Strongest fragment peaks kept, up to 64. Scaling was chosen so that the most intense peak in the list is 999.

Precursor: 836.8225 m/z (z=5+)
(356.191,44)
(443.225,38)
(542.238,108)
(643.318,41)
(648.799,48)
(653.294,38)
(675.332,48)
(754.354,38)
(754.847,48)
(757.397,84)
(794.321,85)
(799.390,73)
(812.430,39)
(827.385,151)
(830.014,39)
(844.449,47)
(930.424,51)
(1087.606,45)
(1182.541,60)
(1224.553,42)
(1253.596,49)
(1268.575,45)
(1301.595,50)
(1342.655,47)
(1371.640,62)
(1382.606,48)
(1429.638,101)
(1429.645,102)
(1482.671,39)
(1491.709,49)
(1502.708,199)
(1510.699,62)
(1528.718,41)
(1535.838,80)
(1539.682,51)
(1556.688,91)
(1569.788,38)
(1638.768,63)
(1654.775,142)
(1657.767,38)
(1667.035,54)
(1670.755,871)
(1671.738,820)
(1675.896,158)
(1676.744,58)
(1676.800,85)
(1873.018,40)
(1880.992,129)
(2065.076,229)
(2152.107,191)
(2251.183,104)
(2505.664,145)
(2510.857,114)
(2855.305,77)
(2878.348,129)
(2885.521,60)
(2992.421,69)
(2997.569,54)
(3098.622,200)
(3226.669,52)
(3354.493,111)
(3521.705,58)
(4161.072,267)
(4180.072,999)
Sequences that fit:
1) KGC(cam)QHSQGAEVNTISEHTETLHLSPHITTDLVVQGVEK | 0.90
Error: +2.5 ppm | Explained intensity: 22% | Bond coverage: 11 of 37 | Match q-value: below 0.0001 | Species: Mus musculus | Residues whose order the peaks leave open: K1-A9, T13-I14, S15-L21, H22-S24, H26-I27, T29-V32, V33-K38
Interpreted peaks: 542.238 b10++ | 648.799 b12++ | 1087.606 y10 | 1182.541 b11 | 1371.640 b25++ | 1510.699 b14 | 1535.838 y14 | 1873.018 y17 | 2992.421 b27 | 3226.669 y29 | 3521.705 b32 | 4180.072 parent

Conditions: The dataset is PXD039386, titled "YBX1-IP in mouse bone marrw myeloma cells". Source organism: Mus musculus. Experimental condition: material: bone marrow myeloma cells; treatment: immunoprecipitation with anti-YBX1 antibody; extract: YBX1 immunoprecipitate, in-gel trypsin digest. Enzyme: trypsin. MS2 spectra: CID, acquired on Q Exactive HF.